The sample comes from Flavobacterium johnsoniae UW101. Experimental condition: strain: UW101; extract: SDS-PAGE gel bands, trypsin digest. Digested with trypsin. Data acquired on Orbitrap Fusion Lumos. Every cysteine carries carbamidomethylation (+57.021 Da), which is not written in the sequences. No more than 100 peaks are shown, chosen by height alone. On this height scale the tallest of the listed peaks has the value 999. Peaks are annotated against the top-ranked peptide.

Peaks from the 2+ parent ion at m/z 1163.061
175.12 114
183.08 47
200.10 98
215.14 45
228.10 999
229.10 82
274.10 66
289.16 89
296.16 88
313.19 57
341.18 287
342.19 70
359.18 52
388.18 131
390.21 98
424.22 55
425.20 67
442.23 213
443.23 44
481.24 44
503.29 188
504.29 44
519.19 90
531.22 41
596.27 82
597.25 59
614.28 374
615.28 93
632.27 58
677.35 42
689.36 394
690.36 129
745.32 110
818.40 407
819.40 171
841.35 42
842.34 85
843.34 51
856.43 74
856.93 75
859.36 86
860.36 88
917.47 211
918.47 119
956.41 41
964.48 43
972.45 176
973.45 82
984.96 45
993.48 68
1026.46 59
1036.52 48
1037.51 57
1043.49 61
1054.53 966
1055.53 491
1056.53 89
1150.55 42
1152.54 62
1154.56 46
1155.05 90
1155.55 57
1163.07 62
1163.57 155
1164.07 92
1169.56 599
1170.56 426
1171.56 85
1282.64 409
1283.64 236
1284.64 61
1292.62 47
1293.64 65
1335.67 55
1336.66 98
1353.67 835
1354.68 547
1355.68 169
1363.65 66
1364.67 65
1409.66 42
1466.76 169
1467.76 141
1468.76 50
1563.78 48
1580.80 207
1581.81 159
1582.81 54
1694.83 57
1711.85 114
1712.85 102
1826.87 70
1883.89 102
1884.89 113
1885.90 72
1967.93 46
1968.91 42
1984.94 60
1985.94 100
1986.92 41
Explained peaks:
- y1, 175.12
- a2, 200.10
- int(IT), 215.14
- b2, 228.10
- b2+i, 229.10
- int(TGD), 274.10
- y2, 289.16
- a3, 313.19
- b3, 341.18
- b3+i, 342.19
- int(MNI), 359.18
- y3, 390.21
- b4-H2O, 424.22
- b4-NH3, 425.20
- b4, 442.23
- b4+i, 443.23
- b5-H2O, 481.24
- y4, 503.29
- b6-H2O, 596.27
- b6-NH3, 597.25
- b6, 614.28
- b6+i, 615.28
- y12(2+), 677.35
- y6, 689.36
- y6+i, 690.36
- b7, 745.32
- y7, 818.40
- y7+i, 819.40
- b8-H2O, 841.35
- b8-NH3, 842.34
- b8-NH3+i, 843.34
- y15(2+), 856.43
- y15(2+)+i, 856.93
- b8, 859.36
- b8+i, 860.36
- y8, 917.47
- y8+i, 918.47
- b9, 972.45
- b9+i, 973.45
- b10-NH3, 1026.46
- y9-H2O, 1036.52
- y9-NH3, 1037.51
- b10, 1043.49
- y9, 1054.53
- y9+i, 1055.53
- y9+2i, 1056.53
- y10-NH3, 1152.54
- precursor-NH3(2+), 1154.56
- precursor-NH3(2+)+i, 1155.05
- precursor-NH3(2+)+2i, 1155.55
- precursor(2+), 1163.07
- precursor(2+)+i, 1163.57
- precursor(2+)+2i, 1164.07
- y10, 1169.56
- y10+i, 1170.56
- y10+2i, 1171.56
- y11, 1282.64
- y11+i, 1283.64
- y11+2i, 1284.64
- y12-H2O, 1335.67
- y12, 1353.67
- y12+i, 1354.68
- y12+2i, 1355.68
- y13, 1466.76
- y13+i, 1467.76
- y13+2i, 1468.76
- y14-NH3, 1563.78
- y14, 1580.80
- y14+i, 1581.81
- y14+2i, 1582.81
- y15-NH3, 1694.83
- y15, 1711.85
- y15+i, 1712.85
- y16, 1826.87
- y17, 1883.89
- y17+i, 1884.89
- y17+2i, 1885.90
- y18-NH3, 1967.93
- y18, 1984.94
- y18+i, 1985.94
Candidate: [+26.0157]-SNITGDMNIAIDHVEGELTNR
Confidence: low, 55%
Alternatives: another sequence or form [low, 45%]
Neutral mass: 2324.107 Da